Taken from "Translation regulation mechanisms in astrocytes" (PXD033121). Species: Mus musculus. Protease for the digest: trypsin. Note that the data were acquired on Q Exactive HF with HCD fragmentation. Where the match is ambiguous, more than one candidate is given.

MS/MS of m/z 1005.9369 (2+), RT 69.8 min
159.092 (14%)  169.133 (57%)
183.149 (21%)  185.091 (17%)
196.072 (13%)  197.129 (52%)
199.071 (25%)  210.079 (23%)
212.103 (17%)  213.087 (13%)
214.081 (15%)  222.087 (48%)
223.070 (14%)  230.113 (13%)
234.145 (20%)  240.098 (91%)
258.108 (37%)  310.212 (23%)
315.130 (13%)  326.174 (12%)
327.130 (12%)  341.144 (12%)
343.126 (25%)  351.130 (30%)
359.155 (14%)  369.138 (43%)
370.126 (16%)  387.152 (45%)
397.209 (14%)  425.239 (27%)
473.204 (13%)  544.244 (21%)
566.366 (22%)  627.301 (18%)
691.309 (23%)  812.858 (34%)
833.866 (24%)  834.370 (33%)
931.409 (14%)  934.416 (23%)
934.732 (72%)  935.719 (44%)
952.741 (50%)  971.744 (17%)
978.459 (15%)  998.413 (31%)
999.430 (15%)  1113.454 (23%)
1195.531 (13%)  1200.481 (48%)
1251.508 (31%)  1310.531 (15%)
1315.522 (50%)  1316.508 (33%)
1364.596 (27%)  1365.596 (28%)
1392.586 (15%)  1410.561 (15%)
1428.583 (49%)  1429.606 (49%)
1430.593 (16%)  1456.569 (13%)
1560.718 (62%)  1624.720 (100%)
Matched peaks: a2 230.113; y2 234.145; b2-H2O 240.098; b2 258.108; int(PVL) 310.212; a3 359.155; b3-H2O 369.138; b3-NH3 370.126; b3 387.152; y3 397.209; int(PVLD) 425.239; y4 544.244; int(PVLDSD) 627.301; y5 691.309; y14^2 812.858; y8 998.413; y9 1113.454; y10 1200.481; y11-CH4SO 1251.508; y11 1315.522; y12-CH4SO 1364.596; y12-CH4SO isotope 1365.596; y12-H2O 1410.561; y12 1428.583; y14-CH4SO 1560.718; y14 1624.720
Matches:
1. (+42.01)-NTEPVLDSDGSYFM(+15.99)YSK, probability 85%
2. anything else, probability 15%
PTMs: acetylation on the N-terminus and oxidation on M14; Theoretical neutral mass: 2009.8564 Da; Observed mass: 2009.859 Da; Residues whose order the peaks leave open: N1-T2, P4-V5, G10-Y12, S16-K17